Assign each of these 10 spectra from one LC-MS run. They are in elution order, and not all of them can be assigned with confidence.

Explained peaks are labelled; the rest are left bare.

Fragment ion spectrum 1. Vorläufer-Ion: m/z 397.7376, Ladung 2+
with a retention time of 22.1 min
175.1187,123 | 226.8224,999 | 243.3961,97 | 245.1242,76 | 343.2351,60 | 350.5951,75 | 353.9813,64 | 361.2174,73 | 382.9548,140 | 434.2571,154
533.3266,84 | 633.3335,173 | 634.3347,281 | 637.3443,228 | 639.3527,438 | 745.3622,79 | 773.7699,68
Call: not identified

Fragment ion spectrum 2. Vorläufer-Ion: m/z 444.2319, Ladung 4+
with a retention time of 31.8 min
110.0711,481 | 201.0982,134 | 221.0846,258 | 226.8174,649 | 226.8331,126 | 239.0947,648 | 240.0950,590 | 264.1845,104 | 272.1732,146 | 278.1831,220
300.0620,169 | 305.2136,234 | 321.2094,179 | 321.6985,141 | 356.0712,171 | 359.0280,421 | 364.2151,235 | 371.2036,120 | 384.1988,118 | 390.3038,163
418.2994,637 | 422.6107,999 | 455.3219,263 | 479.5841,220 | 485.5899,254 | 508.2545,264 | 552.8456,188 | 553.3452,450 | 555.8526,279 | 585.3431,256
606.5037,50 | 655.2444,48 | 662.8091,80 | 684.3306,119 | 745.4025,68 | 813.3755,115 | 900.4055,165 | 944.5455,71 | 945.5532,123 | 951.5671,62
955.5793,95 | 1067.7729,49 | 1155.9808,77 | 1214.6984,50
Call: no confident match

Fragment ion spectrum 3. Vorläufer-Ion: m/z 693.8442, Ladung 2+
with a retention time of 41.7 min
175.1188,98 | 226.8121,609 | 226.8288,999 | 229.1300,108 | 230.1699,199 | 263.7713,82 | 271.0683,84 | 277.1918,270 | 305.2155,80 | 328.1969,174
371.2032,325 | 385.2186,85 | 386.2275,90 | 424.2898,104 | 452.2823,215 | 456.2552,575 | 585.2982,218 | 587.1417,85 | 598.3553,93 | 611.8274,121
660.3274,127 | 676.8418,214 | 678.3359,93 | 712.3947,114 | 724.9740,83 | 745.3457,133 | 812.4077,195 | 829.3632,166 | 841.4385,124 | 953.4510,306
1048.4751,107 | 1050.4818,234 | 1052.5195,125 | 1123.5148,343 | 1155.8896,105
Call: unknown

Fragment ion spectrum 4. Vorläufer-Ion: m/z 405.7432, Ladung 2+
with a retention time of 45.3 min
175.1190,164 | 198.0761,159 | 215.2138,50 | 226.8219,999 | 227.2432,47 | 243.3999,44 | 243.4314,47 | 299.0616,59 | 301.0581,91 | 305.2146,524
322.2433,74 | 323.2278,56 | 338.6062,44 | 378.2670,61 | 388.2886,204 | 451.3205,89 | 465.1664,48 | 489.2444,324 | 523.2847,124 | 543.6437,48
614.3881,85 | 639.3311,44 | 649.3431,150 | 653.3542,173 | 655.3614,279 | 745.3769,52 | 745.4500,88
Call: no confident match

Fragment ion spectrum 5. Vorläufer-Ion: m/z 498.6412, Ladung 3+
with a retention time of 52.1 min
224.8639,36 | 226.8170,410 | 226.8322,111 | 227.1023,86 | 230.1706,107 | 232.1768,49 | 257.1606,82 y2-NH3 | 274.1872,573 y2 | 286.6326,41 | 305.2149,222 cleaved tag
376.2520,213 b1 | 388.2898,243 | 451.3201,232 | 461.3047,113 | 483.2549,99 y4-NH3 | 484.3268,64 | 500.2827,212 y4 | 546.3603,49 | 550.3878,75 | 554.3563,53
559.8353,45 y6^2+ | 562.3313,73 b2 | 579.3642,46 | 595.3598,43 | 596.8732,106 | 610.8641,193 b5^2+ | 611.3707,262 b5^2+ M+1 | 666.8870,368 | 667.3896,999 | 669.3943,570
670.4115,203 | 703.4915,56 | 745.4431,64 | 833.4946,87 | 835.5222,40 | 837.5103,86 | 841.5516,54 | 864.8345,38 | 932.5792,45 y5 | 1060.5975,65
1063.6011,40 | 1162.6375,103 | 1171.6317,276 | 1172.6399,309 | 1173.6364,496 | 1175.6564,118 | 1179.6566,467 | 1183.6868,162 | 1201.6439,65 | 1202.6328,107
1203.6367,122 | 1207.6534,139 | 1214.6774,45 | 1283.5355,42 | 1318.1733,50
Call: [TMTpro]-AWK[TMTpro]PEVR (70%)

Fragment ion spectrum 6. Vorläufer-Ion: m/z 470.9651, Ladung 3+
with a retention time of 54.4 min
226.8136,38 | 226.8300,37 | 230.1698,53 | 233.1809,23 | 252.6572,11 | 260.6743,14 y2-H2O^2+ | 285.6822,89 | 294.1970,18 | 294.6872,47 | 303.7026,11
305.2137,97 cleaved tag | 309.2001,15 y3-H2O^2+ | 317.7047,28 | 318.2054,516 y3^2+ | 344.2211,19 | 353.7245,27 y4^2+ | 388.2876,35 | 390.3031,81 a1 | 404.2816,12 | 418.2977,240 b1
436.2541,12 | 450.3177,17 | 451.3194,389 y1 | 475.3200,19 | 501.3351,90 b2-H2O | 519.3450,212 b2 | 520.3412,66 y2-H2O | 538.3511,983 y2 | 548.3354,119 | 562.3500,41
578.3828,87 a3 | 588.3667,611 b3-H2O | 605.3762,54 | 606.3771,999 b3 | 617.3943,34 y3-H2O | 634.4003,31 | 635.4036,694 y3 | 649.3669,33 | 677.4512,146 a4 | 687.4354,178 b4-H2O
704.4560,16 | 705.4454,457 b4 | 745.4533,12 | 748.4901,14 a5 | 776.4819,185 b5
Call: [TMTpro]-ITSVAPSK[TMTpro] (98%)

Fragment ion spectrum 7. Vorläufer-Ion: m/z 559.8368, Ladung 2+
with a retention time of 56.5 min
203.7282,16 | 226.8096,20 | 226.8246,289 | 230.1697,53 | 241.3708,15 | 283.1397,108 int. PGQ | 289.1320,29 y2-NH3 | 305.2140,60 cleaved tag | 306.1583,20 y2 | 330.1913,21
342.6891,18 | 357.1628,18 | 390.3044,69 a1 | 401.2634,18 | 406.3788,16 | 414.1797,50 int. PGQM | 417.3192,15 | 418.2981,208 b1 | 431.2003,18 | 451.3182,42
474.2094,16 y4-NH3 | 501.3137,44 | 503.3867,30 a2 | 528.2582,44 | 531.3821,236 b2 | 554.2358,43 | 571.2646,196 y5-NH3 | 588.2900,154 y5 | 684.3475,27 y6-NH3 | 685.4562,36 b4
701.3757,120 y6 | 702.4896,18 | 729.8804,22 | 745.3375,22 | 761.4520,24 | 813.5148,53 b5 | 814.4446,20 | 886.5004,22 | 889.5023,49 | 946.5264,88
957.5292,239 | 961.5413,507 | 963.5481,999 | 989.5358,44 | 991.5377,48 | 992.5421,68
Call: [TMTpro]-IIPGQMR (50%)

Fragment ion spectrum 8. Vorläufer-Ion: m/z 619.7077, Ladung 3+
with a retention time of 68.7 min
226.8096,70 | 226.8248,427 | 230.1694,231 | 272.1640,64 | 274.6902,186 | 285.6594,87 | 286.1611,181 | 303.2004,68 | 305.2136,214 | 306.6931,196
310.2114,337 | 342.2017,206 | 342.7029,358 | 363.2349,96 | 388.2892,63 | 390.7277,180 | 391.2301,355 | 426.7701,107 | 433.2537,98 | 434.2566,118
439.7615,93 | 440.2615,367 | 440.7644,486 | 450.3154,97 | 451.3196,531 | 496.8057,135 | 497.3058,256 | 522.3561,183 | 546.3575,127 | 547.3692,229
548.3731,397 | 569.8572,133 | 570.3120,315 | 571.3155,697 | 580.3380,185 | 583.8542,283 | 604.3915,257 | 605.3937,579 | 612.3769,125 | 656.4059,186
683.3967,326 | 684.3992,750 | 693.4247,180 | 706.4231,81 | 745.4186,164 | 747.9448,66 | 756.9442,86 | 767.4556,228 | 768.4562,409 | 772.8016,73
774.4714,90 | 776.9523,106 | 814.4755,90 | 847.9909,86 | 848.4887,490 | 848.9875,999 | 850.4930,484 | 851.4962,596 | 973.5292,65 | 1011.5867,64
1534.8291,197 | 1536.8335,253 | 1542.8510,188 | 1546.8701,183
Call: unknown

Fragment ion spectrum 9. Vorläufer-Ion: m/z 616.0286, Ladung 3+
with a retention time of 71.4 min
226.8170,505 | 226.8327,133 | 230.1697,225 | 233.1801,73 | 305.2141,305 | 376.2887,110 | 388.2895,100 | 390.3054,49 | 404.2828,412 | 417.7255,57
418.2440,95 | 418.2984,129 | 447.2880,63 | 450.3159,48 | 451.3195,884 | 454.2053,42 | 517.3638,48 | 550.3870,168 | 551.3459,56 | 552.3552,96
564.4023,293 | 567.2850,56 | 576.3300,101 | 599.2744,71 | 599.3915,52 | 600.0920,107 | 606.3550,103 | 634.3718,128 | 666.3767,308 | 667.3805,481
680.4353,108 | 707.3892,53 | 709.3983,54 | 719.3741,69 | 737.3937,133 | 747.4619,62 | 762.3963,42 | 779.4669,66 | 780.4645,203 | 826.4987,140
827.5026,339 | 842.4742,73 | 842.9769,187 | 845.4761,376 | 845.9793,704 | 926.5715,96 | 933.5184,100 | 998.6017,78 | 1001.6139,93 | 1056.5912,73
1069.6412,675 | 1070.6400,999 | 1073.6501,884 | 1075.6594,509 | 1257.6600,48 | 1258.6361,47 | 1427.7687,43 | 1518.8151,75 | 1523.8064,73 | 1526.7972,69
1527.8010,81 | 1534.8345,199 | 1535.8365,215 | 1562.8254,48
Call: no reliable match

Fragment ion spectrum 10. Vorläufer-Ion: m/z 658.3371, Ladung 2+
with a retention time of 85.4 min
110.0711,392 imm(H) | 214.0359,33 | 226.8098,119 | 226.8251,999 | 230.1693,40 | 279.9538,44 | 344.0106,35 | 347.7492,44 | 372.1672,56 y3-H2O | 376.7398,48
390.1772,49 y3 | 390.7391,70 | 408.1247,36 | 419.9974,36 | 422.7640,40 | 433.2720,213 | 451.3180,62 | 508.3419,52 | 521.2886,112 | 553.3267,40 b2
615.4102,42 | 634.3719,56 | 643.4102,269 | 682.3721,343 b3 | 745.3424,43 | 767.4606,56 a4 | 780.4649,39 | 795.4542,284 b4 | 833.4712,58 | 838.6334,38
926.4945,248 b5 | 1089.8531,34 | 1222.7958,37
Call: [TMTpro]-FTELMHSF (40%)

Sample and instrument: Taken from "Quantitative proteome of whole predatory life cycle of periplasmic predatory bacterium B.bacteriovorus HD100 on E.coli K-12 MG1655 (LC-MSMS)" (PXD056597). The sample originates from Bdellovibrio bacteriovorus HD100. Sample details: strain: HD100 and K-12 MG1655; material: cell pellet; genotype: wild type; medium: Ca/HEPES buffer. Proteins were digested with trypsin. MS used: Orbitrap Fusion Lumos.